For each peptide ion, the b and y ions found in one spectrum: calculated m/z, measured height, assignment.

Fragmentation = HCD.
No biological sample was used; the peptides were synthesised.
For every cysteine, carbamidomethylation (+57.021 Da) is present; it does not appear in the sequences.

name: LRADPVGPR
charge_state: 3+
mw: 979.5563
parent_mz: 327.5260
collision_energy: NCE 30
peaks:
  329.193: 100  # y3
  456.257: 85  # b4
  553.309: 42  # b5
  175.119: 29  # y1
  428.262: 14  # y4
  228.632: 12  # b4++
  272.172: 10  # y2
  270.192: 6  # b2
  341.230: 5  # b3
  525.314: 5  # y5
  277.158: 3  # b5++
  136.589: 2  # y2++
  263.161: 2  # y5++

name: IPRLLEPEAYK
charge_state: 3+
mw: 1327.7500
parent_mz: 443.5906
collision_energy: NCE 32
peaks:
  608.340: 100  # y10++
  607.309: 44  # y5
  304.158: 25  # y5++
  147.113: 24  # y1
  310.176: 24  # y2
  381.213: 21  # y3
  480.329: 19  # b4
  722.456: 17  # b6
  593.413: 15  # b5
  510.256: 11  # y4
  367.245: 8  # b3
  559.814: 4  # y9++
  240.668: 2  # b4++
  361.732: 2  # b6++
  736.351: 2  # y6
  962.519: 2  # y8
  297.210: 1  # b5++

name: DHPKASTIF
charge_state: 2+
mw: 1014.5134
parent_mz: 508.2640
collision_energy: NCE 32
peaks:
  253.093: 100  # b2
  166.086: 48  # y1
  763.435: 44  # y7
  737.358: 23  # b7
  850.442: 13  # b8
  279.170: 8  # y2
  549.278: 6  # b5
  636.310: 6  # b6
  369.182: 5  # b7++
  425.725: 5  # b8++
  450.751: 2  # y8++
  478.241: 2  # b4
  666.382: 2  # y6

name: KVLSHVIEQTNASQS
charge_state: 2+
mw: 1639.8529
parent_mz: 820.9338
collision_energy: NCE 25
peaks:
  768.412: 100  # b14++
  660.867: 84  # b12++
  704.383: 56  # b13++
  777.498: 51  # b7
  664.414: 38  # b6
  234.108: 35  # y2
  321.140: 30  # y3
  906.541: 27  # b8
  625.349: 25  # b11++
  1034.599: 24  # b9
  1320.727: 24  # b12
  864.369: 20  # y8
  565.346: 15  # b5
  1135.647: 14  # b10
  1407.759: 14  # b13
  607.268: 13  # y6
  735.327: 13  # y7
  1249.690: 11  # b11
  341.255: 10  # b3
  392.178: 10  # y4
  977.453: 10  # y9
  506.221: 9  # y5
  568.327: 7  # b10++
  428.287: 6  # b4
  1213.581: 5  # y11
  1300.613: 5  # y12
  228.171: 3  # b2
  517.803: 3  # b9++
  1413.697: 2  # y13

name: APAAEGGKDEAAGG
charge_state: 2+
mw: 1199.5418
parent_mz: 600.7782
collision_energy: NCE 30
peaks:
  565.260: 100  # y13++
  169.097: 65  # b2
  240.134: 59  # b3
  761.342: 52  # y9
  1032.459: 49  # y12
  961.422: 42  # y11
  890.385: 39  # y10
  311.171: 37  # b4
  440.214: 30  # b5
  534.751: 30  # b12++
  499.233: 27  # b11++
  997.458: 25  # b11
  133.061: 22  # y2
  204.098: 18  # y3
  463.714: 12  # b10++
  704.321: 12  # y8
  563.262: 11  # b13++
  1068.496: 11  # b12
  554.257: 8  # b7
  275.135: 7  # y4
  497.235: 6  # b6

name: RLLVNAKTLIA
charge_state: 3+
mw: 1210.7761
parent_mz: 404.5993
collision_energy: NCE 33
peaks:
  667.425: 100  # b6
  795.520: 91  # b7
  383.277: 88  # b3
  448.787: 75  # b8++
  482.345: 58  # b4
  505.329: 54  # b9++
  596.388: 51  # b5
  203.139: 18  # y2
  270.192: 17  # b2
  545.366: 6  # y5
  334.216: 4  # b6++
  398.264: 4  # b7++

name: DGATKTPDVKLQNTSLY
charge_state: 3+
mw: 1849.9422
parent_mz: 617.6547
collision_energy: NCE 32
peaks:
  182.081: 100  # y1
  574.283: 28  # b6
  244.093: 22  # b3
  295.165: 21  # y2
  345.140: 16  # b4
  885.431: 14  # b9
  173.056: 13  # b2
  786.363: 11  # b8
  473.235: 10  # b5
  804.436: 7  # y14++
  684.859: 6  # b13++
  778.899: 5  # b15++
  627.838: 4  # b12++
  639.340: 4  # y11++
  563.809: 3  # b11++
  835.441: 3  # b16++
  1126.610: 3  # b11
  735.383: 2  # b14++
  1013.526: 2  # b10
  443.219: 1  # b9++

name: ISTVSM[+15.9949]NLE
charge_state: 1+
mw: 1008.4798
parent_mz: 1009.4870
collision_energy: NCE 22
peaks:
  862.434: 100  # b8
  609.255: 68  # y5
  749.350: 39  # b7
  809.371: 27  # y7
  522.223: 25  # y4
  635.307: 18  # b6
  708.323: 14  # y6
  375.187: 7  # y3
  896.403: 5  # y8
  401.239: 3  # b4

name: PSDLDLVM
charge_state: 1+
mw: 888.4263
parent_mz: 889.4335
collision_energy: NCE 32
peaks:
  528.230: 100  # b5
  300.119: 61  # b3
  641.314: 39  # b6
  413.203: 24  # b4
  740.383: 10  # b7
  185.092: 7  # b2

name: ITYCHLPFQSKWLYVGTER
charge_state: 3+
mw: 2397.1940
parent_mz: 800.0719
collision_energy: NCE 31
peaks:
  1023.526: 100  # y8
  724.362: 92  # y6
  837.446: 83  # y7
  805.920: 62  # y13++
  788.376: 57  # b6
  561.299: 35  # y5
  462.231: 32  # y4
  675.292: 32  # b5
  862.462: 23  # y14++
  215.139: 21  # b2
  781.385: 18  # b12++
  930.991: 17  # y15++
  1092.538: 17  # y17++
  175.119: 14  # y1
  1011.007: 14  # y16++
  1160.556: 14  # b9
  1238.653: 14  # y10
  1610.833: 12  # y13
  1032.497: 10  # b8
  757.394: 9  # y12++
  837.927: 9  # b13++
  1247.588: 9  # b10
  1151.621: 7  # y9
  576.314: 6  # y9++
  619.830: 6  # y10++
  1143.062: 6  # y18++
  683.859: 5  # y11++
  688.345: 5  # b11++
  1375.683: 5  # b11
  885.429: 4  # b7
  1366.711: 3  # y11
  405.209: 2  # y3
  538.233: 2  # b4
  580.781: 2  # b9++
  624.298: 2  # b10++

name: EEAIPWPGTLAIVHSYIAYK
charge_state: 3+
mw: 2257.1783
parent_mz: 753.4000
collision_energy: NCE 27
peaks:
  908.493: 100  # y16++
  766.927: 95  # y14++
  330.130: 52  # b3
  1532.847: 21  # y14
  259.092: 12  # b2
  443.214: 10  # b4
  859.967: 9  # y15++
  965.035: 6  # y17++
  980.520: 5  # y8
  1164.641: 5  # y10
  881.452: 4  # y7
  1093.604: 4  # y9
  310.176: 3  # y2
  744.393: 3  # y6
  381.213: 2  # y3
  1000.554: 2  # y18++
  1277.725: 2  # y11
  1435.794: 2  # y13
  657.361: 1  # y5
  718.401: 1  # y13++

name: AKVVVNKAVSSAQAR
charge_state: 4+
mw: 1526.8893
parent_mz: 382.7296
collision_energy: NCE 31
peaks:
  374.215: 100  # y3
  246.156: 63  # y2
  175.119: 47  # y1
  445.252: 29  # y4
  200.139: 25  # b2
  299.208: 20  # b3
  398.276: 19  # b4
  611.388: 12  # b6
  532.284: 10  # y5
  497.345: 8  # b5
  405.763: 7  # b8++
  619.316: 5  # y6
  810.520: 5  # b8
  455.298: 4  # b9++
  223.130: 3  # y4++
  187.611: 2  # y3++
  377.547: 2  # y11+++
  516.283: 2  # y10++
  542.330: 2  # b11++
  718.384: 2  # y7
  789.421: 2  # y8
  266.646: 1  # y5++